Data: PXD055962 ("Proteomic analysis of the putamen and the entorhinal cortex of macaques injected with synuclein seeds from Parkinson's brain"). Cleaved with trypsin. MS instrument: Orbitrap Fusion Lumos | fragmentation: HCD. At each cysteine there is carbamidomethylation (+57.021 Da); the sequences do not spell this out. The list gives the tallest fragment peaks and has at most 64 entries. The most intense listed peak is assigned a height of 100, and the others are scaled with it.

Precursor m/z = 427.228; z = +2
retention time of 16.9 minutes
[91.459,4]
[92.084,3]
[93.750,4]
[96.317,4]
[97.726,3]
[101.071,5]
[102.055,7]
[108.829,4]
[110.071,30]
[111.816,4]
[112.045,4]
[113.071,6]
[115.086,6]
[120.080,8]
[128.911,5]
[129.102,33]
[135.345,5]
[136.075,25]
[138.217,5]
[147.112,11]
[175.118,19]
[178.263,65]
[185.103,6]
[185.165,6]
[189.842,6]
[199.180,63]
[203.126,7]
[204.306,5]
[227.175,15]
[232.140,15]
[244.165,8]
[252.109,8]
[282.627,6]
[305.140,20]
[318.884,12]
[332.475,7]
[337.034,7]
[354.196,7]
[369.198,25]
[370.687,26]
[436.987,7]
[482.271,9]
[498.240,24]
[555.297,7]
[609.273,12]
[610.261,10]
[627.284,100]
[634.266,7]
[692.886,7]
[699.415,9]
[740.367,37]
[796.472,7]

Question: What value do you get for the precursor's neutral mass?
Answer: M = (m/z − 1.00728) × 2 = 852.441 Da.

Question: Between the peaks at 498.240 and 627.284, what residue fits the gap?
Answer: The difference is 129.044, which corresponds to glutamate (E), residue mass 129.043.

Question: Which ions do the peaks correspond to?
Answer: [(102.06, "Imm-E"), (110.07, "Imm-H"), (175.12, "y(1)"), (199.18, "a(2)"), (227.18, "b(2)"), (232.14, "y(2)"), (305.14, "y(5)-H2O²⁺"), (369.20, "y(3)"), (370.69, "y(6)²⁺"), (498.24, "y(4)"), (609.27, "y(5)-H2O"), (610.26, "y(5)-NH3"), (627.28, "y(5)"), (740.37, "y(6)")]

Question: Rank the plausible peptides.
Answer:
1. LLEEHGR | 99%

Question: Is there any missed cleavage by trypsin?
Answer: No missed cleavages.

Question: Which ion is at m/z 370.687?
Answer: The annotation at m/z 370.687 is y(6)²⁺, which stands for the last 6 residues (LEEHGR), charge 2+.